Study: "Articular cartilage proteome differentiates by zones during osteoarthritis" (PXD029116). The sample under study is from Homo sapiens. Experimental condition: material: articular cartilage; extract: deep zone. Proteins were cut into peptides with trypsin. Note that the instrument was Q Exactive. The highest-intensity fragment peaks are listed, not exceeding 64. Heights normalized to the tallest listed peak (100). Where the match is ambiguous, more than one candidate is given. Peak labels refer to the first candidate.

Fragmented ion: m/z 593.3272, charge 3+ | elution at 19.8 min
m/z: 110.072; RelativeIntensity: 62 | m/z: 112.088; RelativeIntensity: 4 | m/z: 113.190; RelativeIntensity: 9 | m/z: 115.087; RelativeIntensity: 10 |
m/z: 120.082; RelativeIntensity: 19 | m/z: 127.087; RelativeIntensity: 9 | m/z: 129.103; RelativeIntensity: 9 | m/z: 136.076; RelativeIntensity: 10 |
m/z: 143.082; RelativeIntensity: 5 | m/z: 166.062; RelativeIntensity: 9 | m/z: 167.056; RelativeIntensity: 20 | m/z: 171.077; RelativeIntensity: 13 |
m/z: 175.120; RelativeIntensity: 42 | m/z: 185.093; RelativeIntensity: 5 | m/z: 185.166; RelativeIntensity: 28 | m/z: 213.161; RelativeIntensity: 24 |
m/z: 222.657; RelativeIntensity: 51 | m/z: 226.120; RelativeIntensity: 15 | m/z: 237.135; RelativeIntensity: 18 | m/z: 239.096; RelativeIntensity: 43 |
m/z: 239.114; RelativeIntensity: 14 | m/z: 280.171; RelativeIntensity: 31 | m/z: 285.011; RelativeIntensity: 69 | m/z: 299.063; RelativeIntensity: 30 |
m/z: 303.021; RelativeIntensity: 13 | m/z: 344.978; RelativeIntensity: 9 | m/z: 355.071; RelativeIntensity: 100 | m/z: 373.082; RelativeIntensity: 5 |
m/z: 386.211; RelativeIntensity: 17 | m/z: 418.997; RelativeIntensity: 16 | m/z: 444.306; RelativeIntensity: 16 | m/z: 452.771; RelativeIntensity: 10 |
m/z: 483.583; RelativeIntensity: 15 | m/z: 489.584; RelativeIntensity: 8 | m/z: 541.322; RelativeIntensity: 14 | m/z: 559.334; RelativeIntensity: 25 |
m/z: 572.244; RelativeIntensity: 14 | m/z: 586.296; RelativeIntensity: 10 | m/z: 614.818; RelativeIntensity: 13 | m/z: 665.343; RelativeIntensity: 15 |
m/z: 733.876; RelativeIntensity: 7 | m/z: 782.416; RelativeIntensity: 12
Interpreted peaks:
175.120	y1+ +R
444.306	y3+ +LR
222.657	y3++
559.334	y4+ +N[Deamidated]
280.171	y4++
386.211	y6++ +PD
614.818	y11++
665.343	y12++ +T
733.876	y13++ +H
489.584	y13+++
213.161	b2+ +VL
541.322	y4-H2O+
185.166	a2+
110.072	imm. H
112.088	imm. R-NH3
Best hit: VLVHTSVSPSPDN[Deamidated]LRR - very strong, 99%
Formula: C76H128N24O25 | Precursor mass error: +6.5 ppm | Matched intensity: 41% | Cleavages seen: 8 of 15 | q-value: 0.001 | Source protein: Chordin-like protein 2 (CHRDL2, Q6WN34) | Protein positions: 338-353 | Protein's organism: Homo sapiens | Precursor neutral mass: 1776.960 Da | Residues the ladder does not order: V1-L2, S6-S10, P11-D12, L14-R15